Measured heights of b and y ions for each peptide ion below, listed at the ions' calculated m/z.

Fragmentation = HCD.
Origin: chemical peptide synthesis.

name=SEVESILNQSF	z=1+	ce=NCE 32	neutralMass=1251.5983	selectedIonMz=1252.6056
| m/z | intensità | assegnazione |
| :-: | :-: | :-: |
| 217.082 | 63 | b2 |
| 253.118 | 10 | y2 |
| 316.150 | 100 | b3 |
| 381.177 | 49 | y3 |
| 445.193 | 61 | b4 |
| 495.220 | 18 | y4 |
| 532.225 | 58 | b5 |
| 608.304 | 12 | y5 |
| 645.309 | 36 | b6 |
| 1000.495 | 24 | b9 |

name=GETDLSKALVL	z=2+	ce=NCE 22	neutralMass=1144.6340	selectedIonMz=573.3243
| m/z | intensità | assegnazione |
| :-: | :-: | :-: |
| 132.102 | 42 | y1 |
| 187.071 | 20 | b2 |
| 231.170 | 47 | y2 |
| 288.119 | 9 | b3 |
| 344.254 | 2 | y3 |
| 401.701 | 3 | b8(2+) |
| 403.146 | 8 | b4 |
| 415.292 | 2 | y4 |
| 458.243 | 31 | b9(2+) |
| 480.292 | 21 | y9(2+) |
| 507.777 | 53 | b10(2+) |
| 516.230 | 16 | b5 |
| 543.386 | 8 | y5 |
| 603.262 | 10 | b6 |
| 630.419 | 31 | y6 |
| 731.357 | 4 | b7 |
| 743.503 | 14 | y7 |
| 802.394 | 16 | b8 |
| 858.529 | 15 | y8 |
| 915.478 | 100 | b9 |
| 959.577 | 19 | y9 |
| 1014.547 | 55 | b10 |

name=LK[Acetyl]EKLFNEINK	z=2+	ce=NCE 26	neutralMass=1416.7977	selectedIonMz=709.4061
| m/z | intensità | assegnazione |
| :-: | :-: | :-: |
| 147.113 | 31 | y1 |
| 261.156 | 100 | y2 |
| 284.197 | 83 | b2 |
| 374.240 | 26 | y3 |
| 413.239 | 41 | b3 |
| 503.282 | 13 | y4 |
| 522.790 | 30 | b8(2+) |
| 541.334 | 10 | b4 |
| 567.811 | 13 | y9(2+) |
| 579.332 | 17 | b9(2+) |
| 617.325 | 23 | y5 |
| 636.353 | 9 | b10(2+) |
| 652.864 | 80 | y10(2+) |
| 654.419 | 30 | b5 |
| 764.394 | 42 | y6 |
| 801.487 | 22 | b6 |
| 877.478 | 44 | y7 |
| 915.530 | 10 | b7 |
| 1005.573 | 42 | y8 |
| 1044.572 | 46 | b8 |
| 1134.615 | 97 | y9 |
| 1157.656 | 57 | b9 |
| 1271.699 | 24 | b10 |

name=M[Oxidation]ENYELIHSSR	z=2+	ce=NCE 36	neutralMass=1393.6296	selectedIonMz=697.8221
| m/z | intensità | assegnazione |
| :-: | :-: | :-: |
| 175.119 | 16 | y1 |
| 262.151 | 12 | y2 |
| 277.085 | 41 | b2 |
| 349.183 | 53 | y3 |
| 356.709 | 2 | y6(2+) |
| 391.128 | 31 | b3 |
| 486.242 | 100 | y4 |
| 502.762 | 3 | y8(2+) |
| 554.192 | 11 | b4 |
| 559.783 | 4 | y9(2+) |
| 599.326 | 60 | y5 |
| 683.234 | 6 | b5 |
| 712.410 | 77 | y6 |
| 841.453 | 69 | y7 |
| 1004.516 | 59 | y8 |
| 1118.559 | 51 | y9 |
| 1247.601 | 10 | y10 |

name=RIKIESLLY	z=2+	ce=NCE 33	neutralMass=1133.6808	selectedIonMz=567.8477
| m/z | intensità | assegnazione |
| :-: | :-: | :-: |
| 182.081 | 54 | y1 |
| 256.189 | 2 | b4(2+) |
| 270.192 | 7 | b2 |
| 295.165 | 45 | y2 |
| 320.711 | 4 | b5(2+) |
| 364.227 | 12 | b6(2+) |
| 420.769 | 62 | b7(2+) |
| 477.311 | 20 | b8(2+) |
| 511.371 | 19 | b4 |
| 640.414 | 35 | b5 |
| 727.446 | 21 | b6 |
| 840.530 | 100 | b7 |
| 953.614 | 25 | b8 |

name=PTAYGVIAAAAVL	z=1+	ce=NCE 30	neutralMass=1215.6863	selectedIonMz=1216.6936
| m/z | intensità | assegnazione |
| :-: | :-: | :-: |
| 199.108 | 8 | b2 |
| 270.145 | 21 | b3 |
| 433.208 | 21 | b4 |
| 490.230 | 25 | b5 |
| 589.298 | 100 | b6 |
| 702.382 | 35 | b7 |
| 773.419 | 41 | b8 |
| 844.456 | 33 | b9 |
| 915.493 | 41 | b10 |
| 986.531 | 21 | b11 |

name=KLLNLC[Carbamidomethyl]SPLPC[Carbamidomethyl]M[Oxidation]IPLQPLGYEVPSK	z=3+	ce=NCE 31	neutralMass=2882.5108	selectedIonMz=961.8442
| m/z | intensità | assegnazione |
| :-: | :-: | :-: |
| 147.113 | 7 | y1 |
| 234.145 | 11 | y2 |
| 242.186 | 2 | b2 |
| 280.158 | 1 | y5(2+) |
| 331.198 | 83 | y3 |
| 355.270 | 4 | b3 |
| 430.266 | 17 | y4 |
| 463.760 | 2 | b8(2+) |
| 469.313 | 4 | b4 |
| 495.269 | 7 | y9(2+) |
| 559.309 | 10 | y5 |
| 568.828 | 2 | b10(2+) |
| 582.397 | 9 | b5 |
| 648.844 | 4 | b11(2+) |
| 664.366 | 11 | y12(2+) |
| 720.909 | 2 | y13(2+) |
| 722.372 | 11 | y6 |
| 742.428 | 11 | b6 |
| 778.904 | 3 | b13(2+) |
| 779.393 | 22 | y7 |
| 794.426 | 2 | y14(2+) |
| 829.460 | 21 | b7 |
| 892.477 | 6 | y8 |
| 922.968 | 5 | y16(2+) |
| 926.513 | 5 | b8 |
| 979.510 | 1 | y17(2+) |
| 989.530 | 84 | y9 |
| 996.528 | 2 | b17(2+) |
| 1039.597 | 100 | b9 |
| 1117.589 | 7 | y10 |
| 1230.673 | 3 | y11 |
| 1296.680 | 5 | b11 |
| 1327.726 | 73 | y12 |
| 1440.810 | 4 | y13 |
| 1443.716 | 6 | b12 |
| 1556.800 | 12 | b13 |

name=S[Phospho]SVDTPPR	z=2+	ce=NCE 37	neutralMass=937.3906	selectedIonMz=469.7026
| m/z | intensità | assegnazione |
| :-: | :-: | :-: |
| 175.119 | 42 | y1 |
| 255.038 | 4 | b2 |
| 272.172 | 17 | y2 |
| 369.224 | 64 | y3 |
| 470.272 | 100 | y4 |
| 585.299 | 73 | y5 |
| 684.367 | 5 | y6 |

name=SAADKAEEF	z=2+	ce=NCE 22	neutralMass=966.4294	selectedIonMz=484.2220
| m/z | intensità | assegnazione |
| :-: | :-: | :-: |
| 159.076 | 53 | b2 |
| 166.086 | 39 | y1 |
| 230.114 | 8 | b3 |
| 295.129 | 5 | y2 |
| 345.140 | 2 | b4 |
| 401.682 | 7 | b8(2+) |
| 405.187 | 5 | y7(2+) |
| 440.706 | 4 | y8(2+) |
| 473.235 | 2 | b5 |
| 495.209 | 1 | y4 |
| 544.273 | 3 | b6 |
| 623.304 | 5 | y5 |
| 673.315 | 16 | b7 |
| 738.330 | 20 | y6 |
| 802.358 | 46 | b8 |
| 809.368 | 100 | y7 |
| 880.405 | 4 | y8 |

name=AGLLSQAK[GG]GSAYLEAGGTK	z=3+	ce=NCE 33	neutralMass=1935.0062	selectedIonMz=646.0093
| m/z | intensità | assegnazione |
| :-: | :-: | :-: |
| 129.066 | 6 | b2 |
| 147.113 | 10 | y1 |
| 242.150 | 61 | b3 |
| 248.160 | 8 | y2 |
| 305.182 | 10 | y3 |
| 355.234 | 5 | b4 |
| 362.203 | 32 | y4 |
| 433.241 | 57 | y5 |
| 442.253 | 7 | b8(2+) |
| 562.283 | 64 | y6 |
| 641.362 | 5 | b7 |
| 648.333 | 12 | y12(2+) |
| 675.367 | 72 | y7 |
| 683.852 | 9 | y13(2+) |
| 791.397 | 12 | y15(2+) |
| 838.430 | 52 | y8 |
| 904.481 | 11 | y17(2+) |
| 909.468 | 29 | y9 |
| 996.500 | 18 | y10 |
| 1053.521 | 100 | y11 |
| 1098.590 | 5 | b11 |
| 1295.659 | 13 | y12 |
| 1366.696 | 13 | y13 |

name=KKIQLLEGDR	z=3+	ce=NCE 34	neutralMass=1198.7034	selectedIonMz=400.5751
| m/z | intensità | assegnazione |
| :-: | :-: | :-: |
| 129.102 | 15 | b2(2+) |
| 175.119 | 41 | y1 |
| 257.197 | 3 | b2 |
| 290.146 | 3 | y2 |
| 295.151 | 1 | y5(2+) |
| 306.216 | 3 | b5(2+) |
| 347.167 | 51 | y3 |
| 370.281 | 5 | b3 |
| 476.210 | 100 | y4 |
| 498.340 | 5 | b4 |
| 536.311 | 2 | y9(2+) |
| 589.294 | 34 | y5 |
| 611.424 | 11 | b5 |
| 702.378 | 6 | y6 |
| 830.437 | 2 | y7 |